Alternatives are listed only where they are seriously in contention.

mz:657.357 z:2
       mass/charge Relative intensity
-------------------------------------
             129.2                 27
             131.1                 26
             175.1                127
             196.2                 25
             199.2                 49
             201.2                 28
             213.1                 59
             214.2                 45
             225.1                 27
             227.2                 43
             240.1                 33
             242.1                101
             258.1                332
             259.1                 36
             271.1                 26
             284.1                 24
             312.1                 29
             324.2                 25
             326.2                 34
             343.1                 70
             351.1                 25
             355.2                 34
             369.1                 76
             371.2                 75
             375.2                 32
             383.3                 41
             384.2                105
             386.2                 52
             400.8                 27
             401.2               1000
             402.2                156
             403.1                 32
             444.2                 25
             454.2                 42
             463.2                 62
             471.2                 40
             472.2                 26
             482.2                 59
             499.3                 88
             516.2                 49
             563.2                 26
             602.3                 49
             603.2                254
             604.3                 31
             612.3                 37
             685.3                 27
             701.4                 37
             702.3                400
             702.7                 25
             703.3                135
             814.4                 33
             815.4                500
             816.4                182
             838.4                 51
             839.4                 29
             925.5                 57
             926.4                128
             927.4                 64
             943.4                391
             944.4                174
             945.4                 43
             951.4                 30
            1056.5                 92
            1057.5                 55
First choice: SGLIQIVSDPER
How sure: 99%
Calculated mass: 1312.6987 Da
Bond coverage: 8 of 11
Marked peaks:
mz,ion
175.1,y1
240.1,b3-H2O
258.1,b3
371.2,b4
383.3,y3-H2O
384.2,y3-NH3
401.2,y3
402.2,y3 isotope
471.2,a5
482.2,b5-NH3
499.3,b5
516.2,y4
603.2,y5
604.3,y5 isotope
612.3,b6
685.3,y6-NH3
702.3,y6
815.4,y7
816.4,y7 isotope
925.5,y8-H2O
926.4,y8-NH3
927.4,y8-NH3 isotope
943.4,y8
944.4,y8 isotope
1056.5,y9
1057.5,y9 isotope

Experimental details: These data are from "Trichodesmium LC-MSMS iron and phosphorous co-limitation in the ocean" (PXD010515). This sample is of Trichodesmium erythraeum IMS101 origin. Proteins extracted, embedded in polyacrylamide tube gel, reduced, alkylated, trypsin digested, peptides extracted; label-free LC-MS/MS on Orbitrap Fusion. Conditions of this sample: strain: IMS101. Digestion was done with trypsin. Which instrument? Orbitrap Fusion. The fragment scans are low resolution (about ±0.5 m/z).